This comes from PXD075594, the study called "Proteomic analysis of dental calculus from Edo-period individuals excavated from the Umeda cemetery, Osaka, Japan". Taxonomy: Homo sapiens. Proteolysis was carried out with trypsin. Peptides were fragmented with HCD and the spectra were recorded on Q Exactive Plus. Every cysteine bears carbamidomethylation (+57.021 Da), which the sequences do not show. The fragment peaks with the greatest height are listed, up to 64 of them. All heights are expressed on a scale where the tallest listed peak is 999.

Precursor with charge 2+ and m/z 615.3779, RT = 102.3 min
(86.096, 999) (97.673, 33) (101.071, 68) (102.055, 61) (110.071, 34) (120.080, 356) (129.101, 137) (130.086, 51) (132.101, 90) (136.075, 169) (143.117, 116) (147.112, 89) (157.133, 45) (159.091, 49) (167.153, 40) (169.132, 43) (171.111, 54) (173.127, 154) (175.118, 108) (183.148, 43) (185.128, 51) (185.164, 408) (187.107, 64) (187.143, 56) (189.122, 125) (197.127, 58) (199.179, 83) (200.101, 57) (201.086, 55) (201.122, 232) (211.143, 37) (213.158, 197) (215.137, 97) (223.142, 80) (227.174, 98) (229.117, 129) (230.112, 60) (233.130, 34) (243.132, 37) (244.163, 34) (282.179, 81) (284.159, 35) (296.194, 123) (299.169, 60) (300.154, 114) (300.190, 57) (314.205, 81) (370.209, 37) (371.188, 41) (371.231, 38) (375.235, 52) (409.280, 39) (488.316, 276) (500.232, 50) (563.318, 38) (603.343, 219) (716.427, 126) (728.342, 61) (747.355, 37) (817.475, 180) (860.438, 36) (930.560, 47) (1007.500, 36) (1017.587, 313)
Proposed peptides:
1. LVSLTLN(+0.98)LVTR | 0.99
Modified residues: deamidation on N7
Calculated monoisotopic mass: 1228.7391 Da
Explained intensity: 59%
Protein match: Polymeric immunoglobulin receptor (PIGR, P01833)
Precursor neutral mass: 1228.741 Da
Residues the ladder does not order: L1-V2, V9-T10
Fragment matches: immonium L/I at 86.096 | internal SL-28 at 173.127 | y1 at 175.118 | a2 at 185.164 | internal VS at 187.107 | internal LT-28 at 187.143 | internal LT-18 at 197.127 | internal SL at 201.122 | b2 at 213.158 | internal LT at 215.137 | internal LN(+0.98) at 229.117 | b3-18 at 282.179 | internal LVT-18 at 296.194 | b3 at 300.190 | internal LVT at 314.205 | y3 at 375.235 | y4 at 488.316 | y5 at 603.343 | y6 at 716.427 | y7 at 817.475 | y8 at 930.560 | y9 at 1017.587